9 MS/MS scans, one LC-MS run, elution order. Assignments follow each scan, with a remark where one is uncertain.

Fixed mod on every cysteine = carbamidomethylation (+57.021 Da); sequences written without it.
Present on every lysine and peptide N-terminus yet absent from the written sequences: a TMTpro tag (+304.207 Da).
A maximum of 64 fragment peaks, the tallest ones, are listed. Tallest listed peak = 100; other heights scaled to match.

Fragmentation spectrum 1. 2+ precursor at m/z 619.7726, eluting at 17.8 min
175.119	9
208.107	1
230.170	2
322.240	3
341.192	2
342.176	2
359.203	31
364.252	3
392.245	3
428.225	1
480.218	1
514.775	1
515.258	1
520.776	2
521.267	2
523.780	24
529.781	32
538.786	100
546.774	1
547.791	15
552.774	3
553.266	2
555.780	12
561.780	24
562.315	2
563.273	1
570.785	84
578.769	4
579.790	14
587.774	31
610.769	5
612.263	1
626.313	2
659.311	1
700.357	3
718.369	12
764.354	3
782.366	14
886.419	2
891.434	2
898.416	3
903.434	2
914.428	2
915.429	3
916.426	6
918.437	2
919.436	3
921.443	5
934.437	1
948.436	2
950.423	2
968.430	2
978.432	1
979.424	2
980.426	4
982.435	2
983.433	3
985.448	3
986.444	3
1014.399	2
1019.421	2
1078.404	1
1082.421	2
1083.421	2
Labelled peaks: 175.119 = y1 +R, 359.203 = y3 +PS, 392.245 = b1 +S, 626.313 = b3 +M(ox)S, 341.192 = y3-H2O, 342.176 = y3-NH3, 428.225 = y4-H3PO4, 515.258 = y5-H3PO4, 521.267 = b2-H2O, 562.315 = b3-CH4SO, 782.366 = b5-H3PO4, 364.252 = a1, 570.785 = prec-H3PO4++, 587.774 = prec-CH4SO++, 610.769 = prec-H2O++
Candidate peptides: {"SM(ox)SSS(ph)PSR": "95%"}

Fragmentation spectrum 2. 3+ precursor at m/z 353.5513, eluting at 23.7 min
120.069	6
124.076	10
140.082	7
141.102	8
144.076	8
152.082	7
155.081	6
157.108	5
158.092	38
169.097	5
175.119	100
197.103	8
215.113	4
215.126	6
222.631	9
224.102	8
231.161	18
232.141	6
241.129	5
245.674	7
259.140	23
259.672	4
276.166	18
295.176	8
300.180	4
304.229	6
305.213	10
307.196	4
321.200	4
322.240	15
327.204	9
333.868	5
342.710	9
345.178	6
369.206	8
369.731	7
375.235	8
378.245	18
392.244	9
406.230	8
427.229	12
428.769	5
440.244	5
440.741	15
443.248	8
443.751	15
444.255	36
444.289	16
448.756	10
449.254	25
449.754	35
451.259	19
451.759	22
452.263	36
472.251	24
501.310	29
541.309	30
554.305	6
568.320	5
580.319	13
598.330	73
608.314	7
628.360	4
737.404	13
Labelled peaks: 175.119 = y1 +R, 276.166 = y2 +T, 375.235 = y3 +V, 444.255 = y4 +S(-h2o), 222.631 = y4++, 541.309 = y5 +P, 598.330 = y6 +G, 231.161 = b1++ +R, 259.672 = b2++ +G, 342.710 = b4++ +PS(-h2o), 392.244 = b5++ +V, 157.108 = y1-H2O, 158.092 = y1-NH3, 259.140 = y2-NH3, 427.229 = y4-NH3, 580.319 = y6-H2O, 501.310 = b2-NH3, 141.102 = S(-h2o)V-CO internal, 155.081 = GP internal, 169.097 = S(-h2o)V internal, 224.102 = GPS(-h2o) internal, 305.213 = whole tag
Candidate peptides: {"RGPS(-h2o)VTR": "90%"}

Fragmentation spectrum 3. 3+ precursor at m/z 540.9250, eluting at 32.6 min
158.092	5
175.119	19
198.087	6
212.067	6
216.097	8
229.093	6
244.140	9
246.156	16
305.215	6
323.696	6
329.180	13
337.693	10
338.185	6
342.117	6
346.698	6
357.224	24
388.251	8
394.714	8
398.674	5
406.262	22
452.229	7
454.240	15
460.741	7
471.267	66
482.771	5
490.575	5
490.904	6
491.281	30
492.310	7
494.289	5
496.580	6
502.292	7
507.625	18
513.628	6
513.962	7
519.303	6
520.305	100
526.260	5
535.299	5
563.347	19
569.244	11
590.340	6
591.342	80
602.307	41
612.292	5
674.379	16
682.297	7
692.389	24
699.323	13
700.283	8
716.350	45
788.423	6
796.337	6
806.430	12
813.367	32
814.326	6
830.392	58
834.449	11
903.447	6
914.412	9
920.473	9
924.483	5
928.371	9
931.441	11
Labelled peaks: 175.119 = y1 +R, 342.117 = y2 +S(ph), 569.244 = y4 +NL, 700.283 = y5 +M, 814.326 = y6 +N, 928.371 = y7 +N, 406.262 = b1 +T, 520.305 = b2 +N, 591.342 = b3 +A, 692.389 = b4 +T, 806.430 = b5 +N, 920.473 = b6 +N, 158.092 = y1-NH3, 244.140 = y2-H3PO4, 357.224 = y3-H3PO4, 471.267 = y4-H3PO4, 602.307 = y5-H3PO4, 716.350 = y6-H3PO4, 830.392 = y7-H3PO4, 931.441 = y8-H3PO4, 502.292 = b2-H2O, 674.379 = b4-H2O, 788.423 = b5-H2O, 903.447 = b6-NH3, 492.310 = a2, 563.347 = a3, 198.087 = TN-H2O internal, 216.097 = TN internal, 229.093 = NN internal, 305.215 = whole tag
Candidate peptides: {"TNATNNMNLS(ph)R with an M+1 precursor": "99%"}

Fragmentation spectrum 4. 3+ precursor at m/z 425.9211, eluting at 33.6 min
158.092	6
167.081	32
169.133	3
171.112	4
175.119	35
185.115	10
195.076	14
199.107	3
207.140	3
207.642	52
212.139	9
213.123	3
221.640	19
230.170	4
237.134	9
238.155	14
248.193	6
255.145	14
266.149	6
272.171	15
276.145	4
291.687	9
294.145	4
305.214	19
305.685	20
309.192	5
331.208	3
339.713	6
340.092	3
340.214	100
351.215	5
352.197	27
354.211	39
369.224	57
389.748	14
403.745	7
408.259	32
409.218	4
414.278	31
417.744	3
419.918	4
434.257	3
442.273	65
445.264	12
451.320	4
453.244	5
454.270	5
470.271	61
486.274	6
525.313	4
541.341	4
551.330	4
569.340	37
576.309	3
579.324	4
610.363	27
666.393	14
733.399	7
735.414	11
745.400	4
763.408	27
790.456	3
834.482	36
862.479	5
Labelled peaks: 175.119 = y1 +R, 272.171 = y2 +P, 369.224 = y3 +P, 185.115 = y3++, 470.271 = y4 +T, 569.340 = y5 +V, 666.393 = y6 +P, 735.414 = y7 +S(-h2o), 834.482 = y8 +V, 417.744 = y8++, 442.273 = b1 +H, 221.640 = b1++, 541.341 = b2 +V, 610.363 = b3 +S(-h2o), 305.685 = b3++, 354.211 = b4++ +P, 403.745 = b5++ +V, 454.270 = b6++ +T, 158.092 = y1-NH3, 255.145 = y2-NH3, 351.215 = y3-H2O, 352.197 = y3-NH3, 453.244 = y4-NH3, 445.264 = b6-H2O++, 414.278 = a1, 419.918 = prec-H2O+++, 167.081 = S(-h2o)P internal, 171.112 = TP-CO internal, 199.107 = TP internal, 266.149 = VS(-h2o)P internal, 305.214 = whole tag
Candidate peptides: {"HVS(-h2o)PVTPPR": "90%"}

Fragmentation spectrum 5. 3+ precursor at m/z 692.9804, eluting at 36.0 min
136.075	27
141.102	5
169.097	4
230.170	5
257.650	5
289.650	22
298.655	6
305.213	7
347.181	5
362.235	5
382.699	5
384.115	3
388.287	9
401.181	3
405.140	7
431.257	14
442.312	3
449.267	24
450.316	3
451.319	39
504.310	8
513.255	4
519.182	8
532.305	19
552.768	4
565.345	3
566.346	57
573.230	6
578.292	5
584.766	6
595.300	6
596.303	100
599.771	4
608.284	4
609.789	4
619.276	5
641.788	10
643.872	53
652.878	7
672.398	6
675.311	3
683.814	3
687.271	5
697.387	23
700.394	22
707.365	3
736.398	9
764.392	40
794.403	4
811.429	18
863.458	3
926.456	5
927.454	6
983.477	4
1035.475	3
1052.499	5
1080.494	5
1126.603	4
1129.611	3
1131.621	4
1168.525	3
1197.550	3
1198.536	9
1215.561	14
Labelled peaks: 451.319 = y1 +K, 566.346 = y2 +D, 697.387 = y3 +M, 811.429 = y4 +N, 926.456 = y5 +N(deam), 983.477 = y6 +G, 362.235 = b1 +G, 449.267 = b2 +S, 596.303 = b3 +M(ox), 764.392 = b5 +PA, 927.454 = b6 +Y, 794.403 = y4-NH3, 1052.499 = y7-H3PO4, 1215.561 = y8-H3PO4, 608.284 = y8-H3PO4++, 431.257 = b2-H2O, 532.305 = b3-CH4SO, 578.292 = b3-H2O, 700.394 = b5-CH4SO, 863.458 = b6-CH4SO, 1168.525 = b9-H3PO4, 736.398 = a5, 141.102 = PA-CO internal, 169.097 = PA internal, 136.075 = imm(Y), 305.213 = whole tag
Candidate peptides: {"GSM(ox)PAYS(ph)GN(deam)NMDK": "90%"}

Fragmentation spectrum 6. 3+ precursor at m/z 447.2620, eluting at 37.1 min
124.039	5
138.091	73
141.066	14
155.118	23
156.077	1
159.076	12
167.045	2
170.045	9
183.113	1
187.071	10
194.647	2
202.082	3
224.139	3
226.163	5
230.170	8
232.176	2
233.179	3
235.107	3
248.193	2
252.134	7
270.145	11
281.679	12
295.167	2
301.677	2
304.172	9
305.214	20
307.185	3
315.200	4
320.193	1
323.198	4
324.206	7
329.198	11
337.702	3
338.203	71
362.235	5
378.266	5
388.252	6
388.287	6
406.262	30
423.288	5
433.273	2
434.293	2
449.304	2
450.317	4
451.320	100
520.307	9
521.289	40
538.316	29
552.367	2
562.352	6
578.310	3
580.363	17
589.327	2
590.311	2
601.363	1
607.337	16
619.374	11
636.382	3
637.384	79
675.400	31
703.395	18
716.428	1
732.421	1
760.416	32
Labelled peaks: 451.320 = y1 +K, 226.163 = y1++, 580.363 = y2 +E, 637.384 = y3 +G, 406.262 = b1 +T, 521.289 = b2 +D, 590.311 = b3 +S(-h2o), 703.395 = b4 +I, 760.416 = b5 +G, 434.293 = y1-NH3, 562.352 = y2-H2O, 281.679 = y2-H2O++, 619.374 = y3-H2O, 378.266 = a1, 675.400 = a4, 732.421 = a5, 155.118 = S(-h2o)I-CO internal, 159.076 = GE-CO internal, 183.113 = S(-h2o)I internal, 187.071 = GE internal, 305.214 = whole tag
Candidate peptides: {"TDS(-h2o)IGEK": "90%"}

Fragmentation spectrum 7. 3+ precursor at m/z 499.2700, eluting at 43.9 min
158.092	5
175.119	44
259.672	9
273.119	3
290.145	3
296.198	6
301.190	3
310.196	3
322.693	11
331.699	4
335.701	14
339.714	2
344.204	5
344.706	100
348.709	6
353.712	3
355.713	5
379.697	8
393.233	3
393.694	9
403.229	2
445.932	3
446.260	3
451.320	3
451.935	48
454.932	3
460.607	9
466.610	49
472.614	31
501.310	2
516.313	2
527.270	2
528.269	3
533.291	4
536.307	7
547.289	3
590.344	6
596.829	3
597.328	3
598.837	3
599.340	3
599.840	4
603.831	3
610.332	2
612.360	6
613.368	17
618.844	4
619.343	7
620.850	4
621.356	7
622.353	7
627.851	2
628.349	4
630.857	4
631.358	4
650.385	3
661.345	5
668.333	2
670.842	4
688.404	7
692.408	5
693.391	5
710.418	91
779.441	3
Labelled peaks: 175.119 = y1 +R, 290.145 = y2 +D, 403.229 = y3 +L, 516.313 = y4 +L, 613.368 = y5 +P, 710.418 = y6 +P, 355.713 = y6++, 259.672 = b2++ +GR, 310.196 = b3++ +T, 393.694 = b4++ +S(ph), 547.289 = b7++ +PPL, 603.831 = b8++ +L, 661.345 = b9++ +D, 158.092 = y1-NH3, 273.119 = y2-NH3, 692.408 = y6-H2O, 693.391 = y6-NH3, 779.441 = y7-H3PO4, 501.310 = b2-NH3, 301.190 = b3-H2O++, 688.404 = b4-H3PO4, 344.706 = b4-H3PO4++, 393.233 = b5-H3PO4++, 612.360 = b9-H3PO4++, 466.610 = prec-H3PO4+++, 536.307 = PPLLD internal
Candidate peptides: {"GRTS(ph)PPLLDR": "90%", "GRT(ph)SPPLLDR": "5%"}

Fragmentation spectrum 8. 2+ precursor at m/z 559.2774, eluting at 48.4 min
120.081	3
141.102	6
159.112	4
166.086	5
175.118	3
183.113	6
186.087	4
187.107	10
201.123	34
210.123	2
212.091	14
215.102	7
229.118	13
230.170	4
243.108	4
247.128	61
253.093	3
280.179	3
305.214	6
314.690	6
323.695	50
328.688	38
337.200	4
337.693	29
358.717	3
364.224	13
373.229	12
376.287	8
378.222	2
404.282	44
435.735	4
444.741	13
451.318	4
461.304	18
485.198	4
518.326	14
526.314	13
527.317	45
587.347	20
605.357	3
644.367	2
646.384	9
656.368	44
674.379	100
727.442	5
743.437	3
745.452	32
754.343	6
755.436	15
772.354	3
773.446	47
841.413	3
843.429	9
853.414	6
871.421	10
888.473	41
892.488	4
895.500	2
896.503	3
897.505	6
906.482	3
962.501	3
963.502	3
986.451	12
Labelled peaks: 247.128 = y2 +DL, 404.282 = b1 +V, 461.304 = b2 +G, 518.326 = b3 +G, 605.357 = b4 +S, 772.354 = b5 +S(ph), 871.421 = b6 +V, 986.451 = b7 +D, 229.118 = y2-H2O, 587.347 = b4-H2O, 674.379 = b5-H3PO4, 754.343 = b5-H2O, 773.446 = b6-H3PO4, 853.414 = b6-H2O, 888.473 = b7-H3PO4, 376.287 = a1, 843.429 = a6, 187.107 = VD-CO internal, 215.102 = VD internal, 305.214 = whole tag
Candidate peptides: {"VGGSS(ph)VDL": "60%", "VGGS(ph)SVDL": "40%"}

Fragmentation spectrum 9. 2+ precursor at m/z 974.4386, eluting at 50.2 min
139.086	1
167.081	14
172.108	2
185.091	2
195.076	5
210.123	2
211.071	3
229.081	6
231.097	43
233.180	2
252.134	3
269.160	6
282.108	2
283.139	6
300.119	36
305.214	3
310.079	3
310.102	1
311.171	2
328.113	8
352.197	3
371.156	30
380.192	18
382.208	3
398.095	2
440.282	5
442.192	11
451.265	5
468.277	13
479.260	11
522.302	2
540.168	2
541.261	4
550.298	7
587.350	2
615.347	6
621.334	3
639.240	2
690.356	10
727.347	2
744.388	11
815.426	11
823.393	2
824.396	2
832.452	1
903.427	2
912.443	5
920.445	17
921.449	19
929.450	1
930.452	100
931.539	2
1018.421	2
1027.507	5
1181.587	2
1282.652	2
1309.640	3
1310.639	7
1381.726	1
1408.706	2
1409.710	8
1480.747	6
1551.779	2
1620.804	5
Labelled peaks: 231.097 = y2 +PD, 398.095 = y3 +S(ph), 540.168 = y5 +AA, 639.240 = y6 +V, 1018.421 = y10, 468.277 = b1 +Y, 615.347 = b2 +F, 744.388 = b3 +E, 815.426 = b4 +A, 930.452 = b5 +D, 1027.507 = b6 +P, 1181.587 = b8 +PG, 1309.640 = b9 +Q, 1408.706 = b10 +V, 300.119 = y3-H3PO4, 371.156 = y4-H3PO4, 442.192 = y5-H3PO4, 541.261 = y6-H3PO4, 823.393 = y9-H3PO4, 920.445 = y10-H3PO4, 912.443 = b5-H2O, 440.282 = a1, 587.350 = a2, 252.134 = PPG internal, 283.139 = PGQ internal, 310.079 = AAS(ph) internal, 380.192 = PPGQ internal, 382.208 = PGQV internal, 479.260 = PPGQV internal, 550.298 = PPGQVA internal, 305.214 = whole tag, 921.449 = y10-H3PO4 isotope
Candidate peptides: {"YFEADPPGQVAAS(ph)PD": "99%"}

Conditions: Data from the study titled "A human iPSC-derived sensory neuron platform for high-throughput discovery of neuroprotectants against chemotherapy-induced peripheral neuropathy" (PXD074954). Biological source: Homo sapiens. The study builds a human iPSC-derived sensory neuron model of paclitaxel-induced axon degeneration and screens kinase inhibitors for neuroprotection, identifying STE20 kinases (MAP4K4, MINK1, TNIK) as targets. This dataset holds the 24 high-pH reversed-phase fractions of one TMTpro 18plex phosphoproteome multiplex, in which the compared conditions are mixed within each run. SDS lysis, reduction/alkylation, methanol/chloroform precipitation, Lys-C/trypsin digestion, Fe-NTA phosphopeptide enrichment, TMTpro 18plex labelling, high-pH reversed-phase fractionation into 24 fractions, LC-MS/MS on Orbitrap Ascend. The sample: run type: fraction series; extract: Fe-NTA phosphopeptide enrichment; fraction: 23. The sample was digested using trypsin. Instrument: Orbitrap Ascend (fragmentation by HCD).